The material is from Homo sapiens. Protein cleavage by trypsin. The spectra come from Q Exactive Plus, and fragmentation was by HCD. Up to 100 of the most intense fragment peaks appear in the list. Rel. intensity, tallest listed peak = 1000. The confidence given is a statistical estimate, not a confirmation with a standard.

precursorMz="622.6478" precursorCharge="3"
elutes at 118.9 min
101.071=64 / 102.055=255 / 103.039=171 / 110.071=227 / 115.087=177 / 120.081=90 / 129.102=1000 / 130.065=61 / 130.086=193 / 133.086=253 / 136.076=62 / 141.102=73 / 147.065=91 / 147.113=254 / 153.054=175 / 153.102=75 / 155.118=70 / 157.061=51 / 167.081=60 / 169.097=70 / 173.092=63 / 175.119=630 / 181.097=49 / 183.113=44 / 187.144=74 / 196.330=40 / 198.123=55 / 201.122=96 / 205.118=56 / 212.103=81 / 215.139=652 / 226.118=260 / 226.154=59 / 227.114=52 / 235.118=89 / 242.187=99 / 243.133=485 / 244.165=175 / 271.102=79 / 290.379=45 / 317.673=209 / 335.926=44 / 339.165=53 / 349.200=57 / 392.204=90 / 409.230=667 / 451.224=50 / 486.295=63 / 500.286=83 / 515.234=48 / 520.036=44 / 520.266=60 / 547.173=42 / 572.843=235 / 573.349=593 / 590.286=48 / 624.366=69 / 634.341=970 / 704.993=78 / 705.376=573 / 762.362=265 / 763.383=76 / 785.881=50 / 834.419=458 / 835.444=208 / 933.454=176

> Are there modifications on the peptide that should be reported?
Yes, the peptide has phosphorylation on S6.

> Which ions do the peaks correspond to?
{"y1 +R": 175.119, "y3 +PH": 409.230, "y3^2+": 205.118, "y5 +PQ": 634.341, "y5^2+": 317.673, "y6 +A": 705.376, "y7 +E": 834.419, "b2 +LE": 243.133, "y3-NH3": 392.204, "y4-NH3": 520.266, "b6-H3PO4": 624.366, "a2": 215.139, "internal-AP-CO": 141.102, "internal-AP": 169.097, "internal-PQ-CO": 198.123, "internal-PN": 212.103, "internal-PQ": 226.118, "internal-PH": 235.118, "internal-LK": 242.187, "imm Q": 101.071, "imm E": 102.055, "imm H": 110.071}

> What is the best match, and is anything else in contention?
LELKAS[Phospho]PNVEAPQPHR, probability 0.99

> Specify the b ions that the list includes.
b2.

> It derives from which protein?
Lipopolysaccharide-responsive and beige-like anchor protein (LRBA, P50851), residues 1256 to 1271.

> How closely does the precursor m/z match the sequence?
The computed m/z is 622.6472; the error is therefore +1.0 ppm.

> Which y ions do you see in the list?
y1, y3, y5, y6 and y7.